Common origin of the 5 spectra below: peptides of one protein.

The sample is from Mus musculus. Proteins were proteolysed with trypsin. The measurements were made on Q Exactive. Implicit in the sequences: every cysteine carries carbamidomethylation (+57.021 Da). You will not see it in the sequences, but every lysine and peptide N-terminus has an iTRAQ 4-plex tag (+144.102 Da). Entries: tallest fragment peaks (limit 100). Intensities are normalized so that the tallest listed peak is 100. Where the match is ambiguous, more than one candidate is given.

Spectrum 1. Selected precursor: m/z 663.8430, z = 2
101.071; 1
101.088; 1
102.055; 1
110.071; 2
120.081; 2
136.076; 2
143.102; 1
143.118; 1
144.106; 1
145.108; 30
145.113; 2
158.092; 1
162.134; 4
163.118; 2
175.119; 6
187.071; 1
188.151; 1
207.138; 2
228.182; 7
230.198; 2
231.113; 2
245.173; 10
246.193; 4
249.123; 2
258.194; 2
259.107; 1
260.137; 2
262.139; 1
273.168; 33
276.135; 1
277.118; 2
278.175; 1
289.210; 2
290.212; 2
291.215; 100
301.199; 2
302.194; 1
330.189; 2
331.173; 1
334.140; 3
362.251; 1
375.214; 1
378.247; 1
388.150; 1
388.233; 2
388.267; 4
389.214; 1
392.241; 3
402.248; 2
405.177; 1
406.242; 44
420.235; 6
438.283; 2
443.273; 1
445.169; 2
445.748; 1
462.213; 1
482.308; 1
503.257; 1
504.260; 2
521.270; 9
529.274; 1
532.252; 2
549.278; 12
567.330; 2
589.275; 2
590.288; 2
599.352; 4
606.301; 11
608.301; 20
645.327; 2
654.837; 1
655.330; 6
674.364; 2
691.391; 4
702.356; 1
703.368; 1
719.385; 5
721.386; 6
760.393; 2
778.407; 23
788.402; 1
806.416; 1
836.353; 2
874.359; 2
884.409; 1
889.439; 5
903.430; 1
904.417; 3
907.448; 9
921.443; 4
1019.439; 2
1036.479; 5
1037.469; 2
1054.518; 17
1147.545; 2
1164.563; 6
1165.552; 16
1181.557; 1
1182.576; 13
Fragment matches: 101.071 imm(Q) | 102.055 imm(E) | 120.081 imm(F) | 145.108 cleaved tag | 187.071 internal-EG | 245.173 a1 | 249.123 internal-FE-CO | 259.107 internal-FE-H2O | 273.168 b1 | 277.118 internal-FE | 291.215 y1 | 334.140 internal-FEG | 388.233 y2-H2O | 389.214 y2-NH3 | 392.241 a2 | 406.242 y2 | 420.235 b2 | 503.257 y3-H2O | 521.270 y3 | 532.252 b3-NH3 | 549.278 b3 | 589.275 b4-NH3 | 590.288 y4-H2O | 606.301 b4 | 608.301 y4 | 654.837 p-H2O++ | 655.330 p-NH3++ | 691.391 a5 | 702.356 b5-NH3 | 703.368 y5-H2O | 719.385 b5 | 721.386 y5 | 760.393 y6-H2O | 778.407 y6 | 788.402 b6-H2O | 806.416 b6 | 889.439 y7-H2O | 903.430 b7-H2O | 904.417 b7-NH3 | 907.448 y7 | 921.443 b7 | 1019.439 b8-NH3 | 1036.479 b8 | 1054.518 y8
Best match: QFEGLSDDK - 99%

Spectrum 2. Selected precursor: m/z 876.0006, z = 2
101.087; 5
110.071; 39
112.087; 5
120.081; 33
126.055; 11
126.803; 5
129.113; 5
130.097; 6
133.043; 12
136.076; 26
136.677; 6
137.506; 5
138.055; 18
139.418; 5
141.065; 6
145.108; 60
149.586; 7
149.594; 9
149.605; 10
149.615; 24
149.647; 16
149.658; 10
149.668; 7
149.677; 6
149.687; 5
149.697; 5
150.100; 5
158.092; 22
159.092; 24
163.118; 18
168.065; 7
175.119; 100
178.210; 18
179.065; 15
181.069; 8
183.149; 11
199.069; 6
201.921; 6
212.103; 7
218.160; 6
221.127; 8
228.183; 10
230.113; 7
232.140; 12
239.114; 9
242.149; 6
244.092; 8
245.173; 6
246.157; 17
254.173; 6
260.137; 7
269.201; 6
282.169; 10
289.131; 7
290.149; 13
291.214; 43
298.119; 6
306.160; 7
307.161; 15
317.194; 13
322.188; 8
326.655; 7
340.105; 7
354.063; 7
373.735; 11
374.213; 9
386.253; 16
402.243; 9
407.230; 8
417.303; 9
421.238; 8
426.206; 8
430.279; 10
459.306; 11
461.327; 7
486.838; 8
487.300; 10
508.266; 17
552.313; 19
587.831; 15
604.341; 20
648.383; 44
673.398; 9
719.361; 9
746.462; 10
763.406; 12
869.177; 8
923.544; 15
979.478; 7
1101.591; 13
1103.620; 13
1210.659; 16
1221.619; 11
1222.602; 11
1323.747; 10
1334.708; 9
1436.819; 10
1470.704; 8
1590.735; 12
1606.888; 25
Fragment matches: 112.087 imm(R-NH3) | 120.081 imm(F) | 129.113 imm(R) | 145.108 cleaved tag | 158.092 y1-NH3 | 175.119 y1 | 246.157 y2 | 290.149 internal-AAF | 417.303 b1 | 552.313 b7++ | 587.831 b8++ | 648.383 y6 | 746.462 b4 | 763.406 y7 | 1103.620 b7 | 1221.619 y11 | 1334.708 y12
Best match: KISEIEDAAFLAR - 99%

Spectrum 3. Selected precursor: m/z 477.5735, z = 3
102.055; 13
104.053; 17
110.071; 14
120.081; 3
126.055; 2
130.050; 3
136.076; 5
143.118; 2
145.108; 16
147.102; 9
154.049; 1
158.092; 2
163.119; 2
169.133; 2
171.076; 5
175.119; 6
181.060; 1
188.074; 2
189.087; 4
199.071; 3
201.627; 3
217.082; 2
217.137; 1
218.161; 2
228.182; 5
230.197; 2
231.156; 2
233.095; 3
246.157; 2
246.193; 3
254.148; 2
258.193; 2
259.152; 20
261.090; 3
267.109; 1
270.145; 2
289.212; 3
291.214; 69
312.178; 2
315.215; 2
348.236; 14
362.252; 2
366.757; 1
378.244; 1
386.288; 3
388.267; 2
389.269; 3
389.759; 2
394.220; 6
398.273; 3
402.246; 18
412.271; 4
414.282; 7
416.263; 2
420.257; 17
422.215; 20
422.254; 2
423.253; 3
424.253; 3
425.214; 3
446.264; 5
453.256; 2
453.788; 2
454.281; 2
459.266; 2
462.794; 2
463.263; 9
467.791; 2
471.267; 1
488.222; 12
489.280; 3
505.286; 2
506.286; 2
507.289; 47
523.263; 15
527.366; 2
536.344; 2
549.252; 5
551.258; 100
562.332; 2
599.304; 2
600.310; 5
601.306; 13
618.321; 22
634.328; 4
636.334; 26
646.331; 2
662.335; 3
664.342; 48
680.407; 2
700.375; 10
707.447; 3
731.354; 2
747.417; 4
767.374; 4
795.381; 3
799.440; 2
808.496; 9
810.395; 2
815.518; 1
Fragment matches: 102.055 imm(E) | 104.053 imm(M) | 136.076 imm(Y) | 145.108 cleaved tag | 189.087 internal-ES-CO | 199.071 internal-ES-H2O | 201.627 y2-H2O++ | 217.082 internal-ES | 231.156 a1 | 233.095 internal-ME-CO | 254.148 y3++ | 259.152 b1 | 261.090 internal-ME | 291.214 y1 | 394.220 a2 | 402.246 y2-H2O | 420.257 y2 | 422.215 b2 | 489.280 y3-H2O | 507.289 y3 | 523.263 a3 | 551.258 b3 | 618.321 y4-H2O | 636.334 y4 | 646.331 b4-H2O | 664.342 b4 | 767.374 y5 | 795.381 b5
Best match: NYELMESEK - 99%

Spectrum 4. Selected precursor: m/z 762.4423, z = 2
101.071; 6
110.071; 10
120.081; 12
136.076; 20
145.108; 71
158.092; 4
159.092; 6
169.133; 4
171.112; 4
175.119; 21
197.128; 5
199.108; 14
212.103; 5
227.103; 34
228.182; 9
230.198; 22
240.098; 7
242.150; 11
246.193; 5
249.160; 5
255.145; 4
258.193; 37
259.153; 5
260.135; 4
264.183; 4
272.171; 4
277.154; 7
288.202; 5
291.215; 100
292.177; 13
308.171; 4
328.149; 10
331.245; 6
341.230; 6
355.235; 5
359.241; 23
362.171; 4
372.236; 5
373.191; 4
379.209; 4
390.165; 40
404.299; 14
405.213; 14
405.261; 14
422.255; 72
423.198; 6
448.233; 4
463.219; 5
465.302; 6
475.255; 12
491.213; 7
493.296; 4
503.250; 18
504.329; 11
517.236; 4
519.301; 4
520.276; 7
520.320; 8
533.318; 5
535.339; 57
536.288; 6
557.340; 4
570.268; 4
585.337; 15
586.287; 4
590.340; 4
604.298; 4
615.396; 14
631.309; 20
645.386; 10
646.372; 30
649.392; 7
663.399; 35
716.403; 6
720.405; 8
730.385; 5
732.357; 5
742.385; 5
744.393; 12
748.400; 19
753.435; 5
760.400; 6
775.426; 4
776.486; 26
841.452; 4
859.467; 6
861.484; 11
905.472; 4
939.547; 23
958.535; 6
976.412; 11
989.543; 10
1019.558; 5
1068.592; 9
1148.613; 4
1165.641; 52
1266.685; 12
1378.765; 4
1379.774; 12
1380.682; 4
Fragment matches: 101.071 imm(Q) | 136.076 imm(Y) | 145.108 cleaved tag | 171.112 internal-TP-CO | 199.108 internal-TP | 227.103 internal-PE | 230.198 a1 | 242.150 internal-LQ | 249.160 internal-YL-CO | 258.193 b1 | 277.154 internal-YL | 291.215 y1 | 328.149 internal-TPE | 331.245 a2 | 341.230 b2-H2O | 355.235 internal-LQL | 359.241 b2 | 373.191 internal-QLM | 390.165 internal-PEY | 405.213 internal-YLQ | 422.255 y2 | 491.213 internal-TPEY | 503.250 internal-PEYL | 535.339 y3 | 557.340 a4 | 585.337 b4 | 631.309 internal-PEYLQ | 645.386 y4-H2O | 646.372 y4-NH3 | 663.399 y4 | 720.405 a5 | 730.385 b5-H2O | 744.393 internal-PEYLQL | 748.400 b5 | 753.435 p-H2O++ | 776.486 y5 | 861.484 b6 | 939.547 y6 | 989.543 b7 | 1068.592 y7 | 1148.613 y8-NH3 | 1165.641 y8 | 1266.685 y9
Best match: LTPEYLQLMK - 99%

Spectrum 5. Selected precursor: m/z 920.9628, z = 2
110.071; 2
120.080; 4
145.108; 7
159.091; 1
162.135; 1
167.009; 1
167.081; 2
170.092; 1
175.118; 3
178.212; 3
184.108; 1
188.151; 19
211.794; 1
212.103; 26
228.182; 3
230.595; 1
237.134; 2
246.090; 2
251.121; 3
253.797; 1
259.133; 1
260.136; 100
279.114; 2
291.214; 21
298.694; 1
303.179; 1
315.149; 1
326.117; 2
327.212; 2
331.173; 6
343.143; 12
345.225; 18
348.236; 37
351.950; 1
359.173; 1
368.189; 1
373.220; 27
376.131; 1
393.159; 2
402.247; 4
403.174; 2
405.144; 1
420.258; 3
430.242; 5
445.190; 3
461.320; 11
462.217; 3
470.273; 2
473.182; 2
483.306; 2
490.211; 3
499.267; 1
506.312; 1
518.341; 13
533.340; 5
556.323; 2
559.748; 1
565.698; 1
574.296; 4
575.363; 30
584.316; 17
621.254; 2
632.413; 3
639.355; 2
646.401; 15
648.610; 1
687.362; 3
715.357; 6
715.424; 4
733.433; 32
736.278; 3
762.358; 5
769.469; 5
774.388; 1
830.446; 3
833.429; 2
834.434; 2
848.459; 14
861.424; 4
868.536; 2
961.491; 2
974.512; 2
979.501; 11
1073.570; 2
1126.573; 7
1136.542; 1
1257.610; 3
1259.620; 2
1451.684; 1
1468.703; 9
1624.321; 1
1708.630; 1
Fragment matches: 120.080 imm(F) | 145.108 cleaved tag | 184.108 internal-PN-CO | 212.103 internal-PN | 246.090 internal-NM | 251.121 internal-MF-CO | 260.136 b1 | 279.114 internal-MF | 291.214 y1 | 343.143 internal-PNM | 345.225 a2 | 348.236 y2 | 373.220 b2 | 393.159 internal-NMF | 405.144 internal-MDSA | 461.320 y3 | 470.273 b3 | 490.211 internal-PNMF | 518.341 y4 | 556.323 a4 | 575.363 y5 | 584.316 b4 | 621.254 internal-PNMFM | 646.401 y6 | 687.362 a5 | 715.357 b5 | 715.424 y7-H2O | 733.433 y7 | 736.278 internal-PNMFMD | 830.446 y8-H2O | 848.459 y8 | 961.491 y9-H2O | 979.501 y9 | 1126.573 y10 | 1257.610 y11 | 1451.684 y13-NH3 | 1468.703 y13
Best match: DIPNMFMDSAGGLGK - 99%

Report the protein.
Erlin-2 (Erlin2, Q8BFZ9).

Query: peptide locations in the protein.
NYELMESEK (182-190), KISEIEDAAFLAR (241-253), LTPEYLQLMK (276-285), DIPNMFMDSAGGLGK (300-314), QFEGLSDDK (315-323).

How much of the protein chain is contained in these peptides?
16% coverage, from 56 of 340 residues.